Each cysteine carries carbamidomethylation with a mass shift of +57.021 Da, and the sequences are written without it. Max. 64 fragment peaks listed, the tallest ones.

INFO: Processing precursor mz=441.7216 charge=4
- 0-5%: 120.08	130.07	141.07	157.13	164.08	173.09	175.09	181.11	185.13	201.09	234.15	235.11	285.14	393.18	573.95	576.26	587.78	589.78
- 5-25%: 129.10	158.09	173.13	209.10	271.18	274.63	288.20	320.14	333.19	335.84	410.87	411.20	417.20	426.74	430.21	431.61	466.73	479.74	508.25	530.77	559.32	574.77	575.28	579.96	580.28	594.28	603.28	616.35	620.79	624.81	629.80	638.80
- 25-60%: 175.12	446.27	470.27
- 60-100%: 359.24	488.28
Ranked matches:
#1 HAETHKEVTDGAEALR 0.99
Monoisotopic mass: 1762.8598 Da | Mass error: -1.4 ppm | Neutral mass: 1762.857 Da | Order not fixed by the main ion series: H1-A2, E3-H5, T9-D10
Interpreted peaks: 175.12 y1+ +R, 288.20 y2+ +L, 359.24 y3+ +A, 488.28 y4+ +E, 559.32 y5+ +A, 616.35 y6+ +G, 530.77 y10++, 209.10 b2+ +HA, 576.26 b5+ +ETH, 417.20 b7++ +KE, 466.73 b8++ +V, 574.77 b10++ +TD, 603.28 b11++ +G, 638.80 b12++ +A, 158.09 y1-NH3+, 271.18 y2-NH3+, 470.27 y4-H2O+, 320.14 b3-H2O+, 508.25 b9-H2O++, 594.28 b11-H2O++, 629.80 b12-H2O++, 181.11 a2+, 157.13 internal AL-CO, 173.09 internal AE-CO, 185.13 internal AL, 201.09 internal AE

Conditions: For digestion, trypsin was used. Data were collected with HCD fragmentation on Q Exactive.